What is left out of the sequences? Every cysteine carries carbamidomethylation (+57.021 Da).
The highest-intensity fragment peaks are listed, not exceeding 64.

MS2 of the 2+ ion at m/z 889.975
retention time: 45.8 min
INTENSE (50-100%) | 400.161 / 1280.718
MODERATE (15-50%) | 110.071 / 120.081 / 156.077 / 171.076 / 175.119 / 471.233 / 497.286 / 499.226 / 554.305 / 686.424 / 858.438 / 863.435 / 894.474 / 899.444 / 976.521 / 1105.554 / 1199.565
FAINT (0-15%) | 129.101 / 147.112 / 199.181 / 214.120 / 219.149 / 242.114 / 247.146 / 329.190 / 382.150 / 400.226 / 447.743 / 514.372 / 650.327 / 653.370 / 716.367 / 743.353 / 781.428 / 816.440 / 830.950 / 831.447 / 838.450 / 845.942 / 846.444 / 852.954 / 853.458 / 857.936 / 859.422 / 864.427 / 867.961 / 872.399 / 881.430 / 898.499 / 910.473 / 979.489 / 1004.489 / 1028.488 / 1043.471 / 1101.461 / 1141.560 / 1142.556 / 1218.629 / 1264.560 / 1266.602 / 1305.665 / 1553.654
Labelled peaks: 175.119 [y_1 +R], 514.372 [y_4 +ILI], 686.424 [y_6 +GD], 898.499 [y_8 +PN[+0.9840]], 1280.718 [y_12], 816.440 [y_15²⁺ +DHV], 400.161 [b_3 +FDH], 499.226 [b_4 +V], 382.150 [b_3-H2O], 863.435 [b_8-H2O], 471.233 [a_4], 110.071 [H immonium], 120.081 [F immonium]
Ranking:
1. FDHVPLATPN[+0.9840]GDILIR 0.85
PTMs: deamidation on N10 | Molecular formula: C81H127N21O24 | Theoretical neutral mass: 1777.9363 Da | Bond coverage: 7 of 15 | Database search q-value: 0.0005 | Protein's organism: Bos taurus | Measured neutral mass: 1777.935 Da | Residues the ladder does not order: D2-H3, P5-T8, P9-N10, G11-D12

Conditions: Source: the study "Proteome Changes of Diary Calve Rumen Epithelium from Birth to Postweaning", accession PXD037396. Derived from Bos taurus. Recorded for this sample: strain: Holstein; material: rumen epithelium. The protease here was trypsin. Spectra from Q Exactive HF, fragmentation method HCD.